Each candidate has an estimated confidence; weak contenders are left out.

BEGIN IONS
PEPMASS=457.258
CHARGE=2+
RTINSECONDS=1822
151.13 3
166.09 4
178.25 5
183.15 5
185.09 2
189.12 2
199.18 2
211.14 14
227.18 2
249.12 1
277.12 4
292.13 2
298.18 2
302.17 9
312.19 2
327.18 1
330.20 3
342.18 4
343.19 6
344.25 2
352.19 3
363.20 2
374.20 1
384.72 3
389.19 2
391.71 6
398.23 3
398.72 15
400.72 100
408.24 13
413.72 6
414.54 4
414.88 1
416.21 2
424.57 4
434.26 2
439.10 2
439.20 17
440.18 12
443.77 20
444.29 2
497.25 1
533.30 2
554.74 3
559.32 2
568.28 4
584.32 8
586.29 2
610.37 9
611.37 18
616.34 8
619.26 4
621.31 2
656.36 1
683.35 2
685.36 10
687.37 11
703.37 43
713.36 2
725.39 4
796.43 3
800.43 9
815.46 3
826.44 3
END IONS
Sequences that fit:
1. LPSGDRVAV [very strong, 99%]
Cleavages seen: 7 of 8
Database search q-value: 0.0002
Protein's organism: Homo sapiens
Neutral mass: 912.501 Da
Fragment matches:
y2 189.12
y4 444.29
y5 559.32
y6 616.34
y7 703.37
y7++ 352.19
y8 800.43
y8++ 400.72
b2 211.14
b3 298.18
b7 725.39
b7++ 363.20
b8 796.43
b8++ 398.72
y7-H2O 685.36
y7-H2O++ 343.19
y8-H2O++ 391.71
a2 183.15
internal PS 185.09

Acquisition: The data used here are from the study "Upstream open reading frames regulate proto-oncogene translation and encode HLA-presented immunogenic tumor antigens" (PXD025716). Taxon: Homo sapiens. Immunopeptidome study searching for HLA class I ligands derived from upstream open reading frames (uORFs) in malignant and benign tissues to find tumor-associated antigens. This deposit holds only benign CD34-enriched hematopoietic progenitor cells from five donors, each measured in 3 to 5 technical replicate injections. HLA class I immunoaffinity purification with pan-HLA antibody W6/32 from CD34-enriched progenitor cells; peptides separated on 25 cm PepMap nano-LC column, 90 min gradient, Orbitrap Fusion Lumos, data-dependent top-speed CID, m/z 400–650. These peptides were analyzed without prior protease digestion. Fragmentation method: CID.